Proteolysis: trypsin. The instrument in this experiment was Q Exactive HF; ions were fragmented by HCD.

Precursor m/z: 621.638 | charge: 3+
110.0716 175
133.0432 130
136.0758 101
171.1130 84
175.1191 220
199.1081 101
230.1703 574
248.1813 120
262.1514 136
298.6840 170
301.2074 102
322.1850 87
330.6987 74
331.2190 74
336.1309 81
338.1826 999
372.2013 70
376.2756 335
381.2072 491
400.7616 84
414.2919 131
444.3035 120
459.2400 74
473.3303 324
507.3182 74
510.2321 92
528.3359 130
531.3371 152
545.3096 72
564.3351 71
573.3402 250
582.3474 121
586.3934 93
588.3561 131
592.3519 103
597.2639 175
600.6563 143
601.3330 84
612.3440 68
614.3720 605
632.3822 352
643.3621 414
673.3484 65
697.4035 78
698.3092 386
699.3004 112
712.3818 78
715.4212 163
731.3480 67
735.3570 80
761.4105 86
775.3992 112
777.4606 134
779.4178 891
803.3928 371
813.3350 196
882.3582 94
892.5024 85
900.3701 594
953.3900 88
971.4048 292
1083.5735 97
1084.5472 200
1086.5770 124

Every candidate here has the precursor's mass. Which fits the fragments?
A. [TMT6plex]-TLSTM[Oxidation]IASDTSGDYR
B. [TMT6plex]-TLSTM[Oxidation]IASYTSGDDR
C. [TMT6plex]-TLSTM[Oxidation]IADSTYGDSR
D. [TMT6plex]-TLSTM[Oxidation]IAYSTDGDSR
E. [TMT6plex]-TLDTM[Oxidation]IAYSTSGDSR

The answer is A.

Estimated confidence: almost certain
Labelled peaks: {"136.0758": "immonium Y", "175.1191": "y1", "230.1703": "intact tag", "331.2190": "b1", "338.1826": "y2", "444.3035": "b2", "510.2321": "y4", "531.3371": "b3", "597.2639": "y5", "614.3720": "b4-H2O", "632.3822": "b4", "698.3092": "y6", "715.4212": "b5-CH4SO", "761.4105": "b5-H2O", "779.4178": "b5", "813.3350": "y7", "882.3582": "y8-H2O", "892.5024": "b6", "900.3701": "y8", "953.3900": "y9-H2O", "971.4048": "y9"}